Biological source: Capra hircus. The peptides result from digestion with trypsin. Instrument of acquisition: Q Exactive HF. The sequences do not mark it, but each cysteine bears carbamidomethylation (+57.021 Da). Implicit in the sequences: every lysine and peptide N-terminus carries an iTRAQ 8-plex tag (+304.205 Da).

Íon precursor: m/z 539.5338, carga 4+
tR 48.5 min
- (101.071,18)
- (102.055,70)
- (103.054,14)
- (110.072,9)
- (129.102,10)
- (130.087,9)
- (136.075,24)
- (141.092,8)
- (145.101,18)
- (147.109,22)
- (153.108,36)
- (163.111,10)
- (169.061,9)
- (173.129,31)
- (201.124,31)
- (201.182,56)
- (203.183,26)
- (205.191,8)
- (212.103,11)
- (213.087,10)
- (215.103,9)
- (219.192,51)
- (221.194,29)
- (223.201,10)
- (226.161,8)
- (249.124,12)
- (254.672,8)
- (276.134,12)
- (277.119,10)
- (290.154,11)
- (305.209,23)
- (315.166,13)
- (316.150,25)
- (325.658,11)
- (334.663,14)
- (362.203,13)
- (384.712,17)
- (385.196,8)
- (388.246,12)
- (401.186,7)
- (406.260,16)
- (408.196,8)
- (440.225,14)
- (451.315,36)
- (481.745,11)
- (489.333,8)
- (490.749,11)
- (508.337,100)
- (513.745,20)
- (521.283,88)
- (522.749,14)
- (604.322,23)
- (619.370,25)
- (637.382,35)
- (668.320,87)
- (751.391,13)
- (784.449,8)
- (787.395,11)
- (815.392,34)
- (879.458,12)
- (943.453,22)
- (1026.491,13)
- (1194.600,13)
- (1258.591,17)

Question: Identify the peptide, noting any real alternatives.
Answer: TDM[Oxidation]FQTVDLFEGK 99%

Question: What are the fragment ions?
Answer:
451.315  y1 +K
226.161  y1++
508.337  y2 +G
254.672  y2++
637.382  y3 +E
784.449  y4 +F
406.260  b1 +T
521.283  b2 +D
668.320  b3 +M[Oxidation]
815.392  b4 +F
943.453  b5 +Q
1258.591  b8 +TVD
619.370  y3-H2O
604.322  b3-CH4SO
751.391  b4-CH4SO
1026.491  b6-H2O
787.395  a4
316.150  internal TVD
101.071  imm(Q)
102.055  imm(E)

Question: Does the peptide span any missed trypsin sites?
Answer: The peptide contains none.

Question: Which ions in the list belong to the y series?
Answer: y1, y2, y3 and y4.